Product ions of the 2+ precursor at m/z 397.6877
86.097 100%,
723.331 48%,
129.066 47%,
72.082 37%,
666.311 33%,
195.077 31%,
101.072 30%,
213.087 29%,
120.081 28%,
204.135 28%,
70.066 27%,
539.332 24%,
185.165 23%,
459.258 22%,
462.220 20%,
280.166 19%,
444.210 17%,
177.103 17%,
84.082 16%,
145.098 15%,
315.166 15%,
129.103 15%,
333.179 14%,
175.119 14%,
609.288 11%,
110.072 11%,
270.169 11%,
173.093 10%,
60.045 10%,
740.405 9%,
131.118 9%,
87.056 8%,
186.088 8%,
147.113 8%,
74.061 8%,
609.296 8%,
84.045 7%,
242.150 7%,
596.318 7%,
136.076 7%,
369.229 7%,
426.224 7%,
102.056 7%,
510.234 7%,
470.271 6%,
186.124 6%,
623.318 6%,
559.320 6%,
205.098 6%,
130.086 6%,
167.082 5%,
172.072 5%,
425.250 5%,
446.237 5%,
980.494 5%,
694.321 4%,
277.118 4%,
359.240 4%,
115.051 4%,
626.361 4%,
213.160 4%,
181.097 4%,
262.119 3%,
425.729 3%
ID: AGGFEEGK
P(correct): 99%
PTMs: none; Chemical formula: C34H51N9O13; Precursor mass error: +0.3 ppm; Share of listed intensity explained: 39%; Protein match: Glutamine--tRNA ligase (glnS, A0ABD0BRV9); Organism: Enterobacter cloacae; Observed mass: 793.361 Da
Peak annotations: [(84.045, "imm E-H2O"), (84.082, "imm K-NH3"), (101.072, "a2"), (102.056, "imm E"), (120.081, "imm F"), (129.066, "b2"), (129.103, "y1-H2O"), (130.086, "y1-NH3"), (147.113, "y1"), (186.088, "b3"), (186.124, "y2-H2O"), (204.135, "y2"), (262.119, "int GGF"), (315.166, "y3-H2O"), (333.179, "y3"), (444.210, "y4-H2O"), (462.220, "y4"), (609.288, "y5"), (666.311, "y6"), (723.331, "y7")]

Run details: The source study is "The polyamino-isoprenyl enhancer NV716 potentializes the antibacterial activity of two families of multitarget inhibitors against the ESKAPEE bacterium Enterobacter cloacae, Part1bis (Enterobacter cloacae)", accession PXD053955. Species: Enterobacter cloacae. Experimental condition: strain: ATCC 23355; material: cell lysate; extract: streptavidin enrichment of click-labelled proteins. The proteins had been digested by trypsin. For these measurements the instrument was Q Exactive Plus. The peak lists were processed by MaxQuant, which moves fragments of known charge to their 1+ m/z.